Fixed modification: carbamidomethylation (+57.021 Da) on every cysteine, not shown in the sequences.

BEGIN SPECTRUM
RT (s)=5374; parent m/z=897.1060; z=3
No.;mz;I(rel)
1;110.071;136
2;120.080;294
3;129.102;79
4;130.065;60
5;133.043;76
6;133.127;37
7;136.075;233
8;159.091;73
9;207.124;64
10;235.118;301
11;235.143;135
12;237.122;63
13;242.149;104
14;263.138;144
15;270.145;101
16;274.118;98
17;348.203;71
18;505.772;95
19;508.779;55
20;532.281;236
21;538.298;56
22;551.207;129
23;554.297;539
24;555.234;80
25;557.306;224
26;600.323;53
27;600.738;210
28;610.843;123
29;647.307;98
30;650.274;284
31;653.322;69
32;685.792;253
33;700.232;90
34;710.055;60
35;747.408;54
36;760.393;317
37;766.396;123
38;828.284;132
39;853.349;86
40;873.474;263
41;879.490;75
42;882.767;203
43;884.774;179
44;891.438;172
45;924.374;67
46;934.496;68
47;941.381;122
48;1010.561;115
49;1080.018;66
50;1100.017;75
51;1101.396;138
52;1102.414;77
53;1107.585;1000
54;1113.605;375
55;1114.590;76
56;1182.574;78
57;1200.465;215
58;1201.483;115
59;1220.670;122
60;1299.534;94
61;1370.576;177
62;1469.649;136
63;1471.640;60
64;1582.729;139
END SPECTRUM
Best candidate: (carb)-TCEEHQLCVVAVLPHILDTGAAGR (prob. 99%)
Modified residues: carbamylation on the N-terminus
Molecular formula: C113H185N35O37S2
Theoretical neutral mass: 2688.3112 Da
Cleavages seen: 14 of 23
Source protein: Protein disulfide-isomerase A6 (PDIA6, Q15084)
Organism: Homo sapiens
Residues the ladder does not order: T1-H5, T19-R24
Ions assigned: 110.07 imm. H; 133.04 imm. C(cam); 207.12 int PH-28; 235.12 int PH; 242.15 int QL; 348.20 int LPH; 505.77 y(10)^2+; 532.28 y(6); 551.21 b(8)^2+; 554.30 y(11)^2+; 600.74 b(9)^2+; 610.84 y(12)^2+; 647.31 y(7); 650.27 b(10)^2+; 685.79 b(11)^2+; 700.23 b(5); 760.39 y(8); 828.28 b(6); 873.47 y(9); 891.44 parent-17^3+; 941.38 b(7); 1101.40 b(8); 1107.59 y(11); 1200.47 b(9); 1220.67 y(12); 1299.53 b(10); 1370.58 b(11); 1469.65 b(12); 1582.73 b(13)

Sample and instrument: The specimen is from Homo sapiens. Protease used: trypsin. The data were collected using HCD fragmentation.